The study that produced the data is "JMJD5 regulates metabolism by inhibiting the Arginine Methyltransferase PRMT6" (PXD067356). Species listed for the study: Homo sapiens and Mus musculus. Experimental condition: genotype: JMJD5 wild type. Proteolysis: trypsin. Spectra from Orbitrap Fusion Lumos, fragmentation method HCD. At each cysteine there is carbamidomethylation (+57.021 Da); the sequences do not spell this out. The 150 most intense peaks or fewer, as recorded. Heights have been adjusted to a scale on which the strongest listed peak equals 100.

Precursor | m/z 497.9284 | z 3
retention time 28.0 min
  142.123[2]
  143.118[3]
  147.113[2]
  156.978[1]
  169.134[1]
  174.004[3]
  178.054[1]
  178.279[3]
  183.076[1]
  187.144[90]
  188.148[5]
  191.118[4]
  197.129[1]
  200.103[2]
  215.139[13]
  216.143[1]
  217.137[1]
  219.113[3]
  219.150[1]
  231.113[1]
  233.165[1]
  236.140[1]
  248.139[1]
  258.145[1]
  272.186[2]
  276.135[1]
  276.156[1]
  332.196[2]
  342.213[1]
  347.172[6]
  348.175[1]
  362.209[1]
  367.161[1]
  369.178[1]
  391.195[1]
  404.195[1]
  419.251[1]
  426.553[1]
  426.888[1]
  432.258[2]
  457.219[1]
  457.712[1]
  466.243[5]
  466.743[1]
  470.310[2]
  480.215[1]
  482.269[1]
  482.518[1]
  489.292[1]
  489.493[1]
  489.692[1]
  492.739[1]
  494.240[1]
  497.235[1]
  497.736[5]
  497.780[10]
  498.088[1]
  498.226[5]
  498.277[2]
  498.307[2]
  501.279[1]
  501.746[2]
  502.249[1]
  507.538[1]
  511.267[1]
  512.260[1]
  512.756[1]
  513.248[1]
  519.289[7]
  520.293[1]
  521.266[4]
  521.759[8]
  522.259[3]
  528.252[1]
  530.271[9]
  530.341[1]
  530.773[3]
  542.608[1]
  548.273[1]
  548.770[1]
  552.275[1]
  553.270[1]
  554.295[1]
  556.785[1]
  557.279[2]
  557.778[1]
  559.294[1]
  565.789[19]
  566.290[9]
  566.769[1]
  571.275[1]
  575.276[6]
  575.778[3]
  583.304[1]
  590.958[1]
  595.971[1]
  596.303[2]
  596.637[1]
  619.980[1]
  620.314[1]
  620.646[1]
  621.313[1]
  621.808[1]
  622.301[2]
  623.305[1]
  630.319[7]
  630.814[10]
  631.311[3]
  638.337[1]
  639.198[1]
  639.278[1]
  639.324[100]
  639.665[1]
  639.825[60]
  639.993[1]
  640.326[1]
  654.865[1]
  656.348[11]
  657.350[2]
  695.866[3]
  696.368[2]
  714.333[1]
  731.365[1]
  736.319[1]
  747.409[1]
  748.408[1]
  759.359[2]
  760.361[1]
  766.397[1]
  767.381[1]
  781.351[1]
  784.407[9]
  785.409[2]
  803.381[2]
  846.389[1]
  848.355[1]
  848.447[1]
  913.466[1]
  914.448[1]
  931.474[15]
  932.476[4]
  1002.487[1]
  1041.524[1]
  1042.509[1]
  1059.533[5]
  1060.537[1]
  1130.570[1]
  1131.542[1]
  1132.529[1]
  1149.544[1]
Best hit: TIFAQFQHSREK (secure, 99%)
PTMs: none; Calculated mass: 1490.7630 Da; Precursor error: +0.2 ppm; Share of listed intensity explained: 80%; Bonds covered: 11 of 11; Precursor neutral mass: 1490.763 Da
Identified fragments:
ion	m/z
y1	147.11
a2	187.14
a2 isotope	188.15
internal FA-CO	191.12
b2-H2O	197.13
internal AQ	200.10
b2	215.14
b2 isotope	216.14
internal FA	219.11
internal QF-CO	248.14
y2-H2O	258.15
internal QF	276.14
y2	276.16
internal IFA	332.20
internal FAQ	347.17
internal FAQ isotope	348.18
b3	362.21
internal QFQ	404.20
y10 3+	426.55
y10 3+ isotope	426.89
y3	432.26
y7 2+	466.24
y7 2+ isotope	466.74
internal FAQF	494.24
y4-H2O	501.28
y4	519.29
y4 isotope	520.29
y8-H2O 2+	521.27
b9-H2O 2+	521.76
b9-H2O 2+ isotope	522.26
y8 2+	530.27
y8 2+ isotope	530.77
y9-H2O 2+	556.79
y9-NH3 2+	557.28
y9-NH3 2+ isotope	557.78
y9 2+	565.79
y9 2+ isotope	566.29
y10-H2O 2+	630.32
y10-NH3 2+	630.81
y10-NH3 2+ isotope	631.31
y5-H2O	638.34
y10 2+	639.32
y10 2+ isotope	639.83
y10 2+ 2nd isotope	640.33
y5	656.35
y5 isotope	657.35
y11 2+	695.87
y11 2+ isotope	696.37
y6-H2O	766.40
y6-NH3	767.38
y6	784.41
y6 isotope	785.41
y7-H2O	913.47
y7-NH3	914.45
y7	931.47
y7 isotope	932.48
y8-H2O	1041.52
b9-H2O	1042.51
y8	1059.53
y8 isotope	1060.54
y9	1130.57